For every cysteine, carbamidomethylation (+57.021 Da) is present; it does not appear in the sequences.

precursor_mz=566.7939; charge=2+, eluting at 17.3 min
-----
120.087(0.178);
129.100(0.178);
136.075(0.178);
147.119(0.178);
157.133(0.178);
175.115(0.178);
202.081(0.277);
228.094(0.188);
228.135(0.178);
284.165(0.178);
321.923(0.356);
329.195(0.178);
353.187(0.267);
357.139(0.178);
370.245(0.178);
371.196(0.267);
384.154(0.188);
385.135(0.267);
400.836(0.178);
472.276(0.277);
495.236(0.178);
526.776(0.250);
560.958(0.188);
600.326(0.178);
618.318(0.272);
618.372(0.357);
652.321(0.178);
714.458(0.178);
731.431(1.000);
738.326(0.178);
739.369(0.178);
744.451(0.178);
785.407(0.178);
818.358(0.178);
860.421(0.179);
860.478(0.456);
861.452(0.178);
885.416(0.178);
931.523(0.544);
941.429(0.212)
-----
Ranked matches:
1. SNAEIQEITK [fairly high]
PTMs: none
Formula: C47H81N13O19
Cleavages seen: 4 of 9
Neutral mass: 1131.573 Da
Order not fixed by the main ion series: S1-N2, I5-I8, T9-K10
Peak labels: b2+ at 202.081; EIQ internal at 371.196; b4-H2O+ at 384.154; b4-NH3+ at 385.135; y4-H2O+ at 472.276; y5-H2O+ at 600.326; y6+ at 731.431; y7+ at 860.478; b8+ at 885.416; y8+ at 931.523

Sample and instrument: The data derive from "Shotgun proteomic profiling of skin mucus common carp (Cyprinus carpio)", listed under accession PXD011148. Source organism: Cyprinus carpio. Sample conditions: material: skin mucus; treatment: Ichthyophthirius multifiliis exposure by cohabitation; time: 1 day post-exposure; group: exposed 1 day. Protease used: trypsin. The mass spectrometer used for acquisition was TripleTOF 5600.